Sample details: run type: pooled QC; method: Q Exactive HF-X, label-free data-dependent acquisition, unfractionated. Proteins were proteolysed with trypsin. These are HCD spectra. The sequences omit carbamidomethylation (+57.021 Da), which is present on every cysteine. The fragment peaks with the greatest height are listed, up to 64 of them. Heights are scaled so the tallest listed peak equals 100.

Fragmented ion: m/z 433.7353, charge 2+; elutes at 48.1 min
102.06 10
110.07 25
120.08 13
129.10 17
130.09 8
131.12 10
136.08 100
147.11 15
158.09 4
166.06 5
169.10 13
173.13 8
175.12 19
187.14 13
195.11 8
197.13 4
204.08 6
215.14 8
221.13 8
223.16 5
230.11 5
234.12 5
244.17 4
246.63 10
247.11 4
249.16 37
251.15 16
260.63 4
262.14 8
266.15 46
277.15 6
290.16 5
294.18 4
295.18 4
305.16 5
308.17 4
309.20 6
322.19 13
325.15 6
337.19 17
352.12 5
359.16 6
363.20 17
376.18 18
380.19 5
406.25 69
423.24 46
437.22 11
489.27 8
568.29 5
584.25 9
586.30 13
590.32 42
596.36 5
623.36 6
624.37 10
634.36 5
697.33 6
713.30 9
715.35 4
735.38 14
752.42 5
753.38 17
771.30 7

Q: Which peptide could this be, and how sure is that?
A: LYTLNDK (prob. 0.99)

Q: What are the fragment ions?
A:
mz,ion
129.10,y1-18
130.09,y1-17
136.08,imm Y
147.11,y1
249.16,a2
262.14,y2
277.15,b2
359.16,y3-17
376.18,y3
489.27,y4
590.32,y5
753.38,y6
Further peaks fit a co-eluting peptide: LHEGM(ox)EYTFR [z=3] - y1 175.12, b2 251.15, y2 322.19, b3 380.19, y3 423.24, b4 437.22, b5 584.25, y4 586.30, b6 713.30, y5 715.35